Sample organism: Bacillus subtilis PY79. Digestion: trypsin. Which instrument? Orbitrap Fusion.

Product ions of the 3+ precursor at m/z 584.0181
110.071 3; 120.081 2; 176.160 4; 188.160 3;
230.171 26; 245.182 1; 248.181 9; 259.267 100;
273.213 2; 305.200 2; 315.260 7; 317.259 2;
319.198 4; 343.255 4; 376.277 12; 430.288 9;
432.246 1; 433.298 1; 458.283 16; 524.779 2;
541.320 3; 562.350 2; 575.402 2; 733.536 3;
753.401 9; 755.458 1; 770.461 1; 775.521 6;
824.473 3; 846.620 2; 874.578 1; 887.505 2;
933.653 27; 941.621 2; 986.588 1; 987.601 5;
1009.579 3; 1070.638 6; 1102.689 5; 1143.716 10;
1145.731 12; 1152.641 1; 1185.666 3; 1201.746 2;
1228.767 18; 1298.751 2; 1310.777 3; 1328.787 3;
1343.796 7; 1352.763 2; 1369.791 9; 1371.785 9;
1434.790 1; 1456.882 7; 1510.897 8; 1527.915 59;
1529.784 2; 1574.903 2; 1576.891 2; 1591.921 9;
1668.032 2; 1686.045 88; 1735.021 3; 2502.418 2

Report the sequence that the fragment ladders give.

For precursor m/z 584.0181 and charge 3+: neutral mass 1749.032 Da.

Stepping through the y ions from the C-terminus, beginning from water plus a proton (19.018):
y1 376.277: +357.259 = K(+229.16)
y2 733.536: +357.259 = K(+229.16)
y3 846.620: +113.084 = L/I
y4 933.653: +87.033 = S
y6 1145.731: +212.078 = a gap, perhaps D + P
Gap from the last y ion to MH+: 604.31 = unidentified residues

b ions read from the N-terminal end; the starting point is a proton (1.007):
b1 343.255: +342.248 = L/I with the terminal +229.16
b2 458.283: +115.028 = D

Between the cleavages of b 458.283 and y 1145.731, by the precursor mass: 147.03 = M(+15.99)

Partial sequence: [+229.1629]-LDM[+15.9949][212.078]SLK[+229.1629]K[+229.1629]. Read L as L or I.

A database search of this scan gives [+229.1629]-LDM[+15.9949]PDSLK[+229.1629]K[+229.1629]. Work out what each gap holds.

Gap 212.078 -> PD (212.080)
Total: 1749.031 Da calculated, 1749.032 Da from the precursor.

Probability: 99%
Annotation: {"intact tag": 230.17, "a1": 315.26, "b1": 343.26, "y1": 376.28, "a2": 430.29, "b2": 458.28, "b3-CH4SO": 541.32, "y2": 733.54, "b5-CH4SO": 753.40, "y3": 846.62, "y4": 933.65, "y6": 1145.73, "y7-CH4SO": 1228.77, "b8-CH4SO": 1310.78, "y8-CH4SO": 1343.80}